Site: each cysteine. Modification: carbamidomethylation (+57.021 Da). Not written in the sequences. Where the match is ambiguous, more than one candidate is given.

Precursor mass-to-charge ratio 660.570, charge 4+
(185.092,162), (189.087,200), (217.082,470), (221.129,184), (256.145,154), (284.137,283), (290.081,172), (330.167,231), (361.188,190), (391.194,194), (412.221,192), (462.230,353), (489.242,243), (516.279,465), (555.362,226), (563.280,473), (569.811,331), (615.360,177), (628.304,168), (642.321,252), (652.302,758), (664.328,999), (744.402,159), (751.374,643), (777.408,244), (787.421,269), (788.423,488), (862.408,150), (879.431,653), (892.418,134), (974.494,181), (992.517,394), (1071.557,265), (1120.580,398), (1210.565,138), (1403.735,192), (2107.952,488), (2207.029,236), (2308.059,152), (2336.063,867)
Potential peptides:
1. SEIFTTAEDNQPSVQIQVYQGER (confident, 99%)
Mods: none
Monoisotopic mass: 2638.2511 Da
Bonds covered: 10 of 22
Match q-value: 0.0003
Source protein: Chaperone protein DnaK (dnaK1, A0ABY3Z805)
Neutral mass: 2638.251 Da
Order not fixed by the main ion series: S1-E2, F4-Q11, P12-V14, G21-R23
Fragment assignments: 361.188 y(3); 489.242 y(4); 652.302 y(5); 751.374 y(6); 879.431 y(7); 992.517 y(8); 1120.580 y(9); 1403.735 y(12); 217.082 b(2); 330.167 b(3); 862.408 y(7)-NH3; 974.494 y(8)-H2O; 189.087 a(2); 185.092 int PS; 412.221 int QPSV

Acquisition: The sample was obtained from Streptomyces rimosus subsp. rimosus. Sample details: material: cells. The proteins were cleaved with trypsin. These spectra were measured on Q Exactive HF. The software merged each recognised isotope cluster into one peak at charge 1.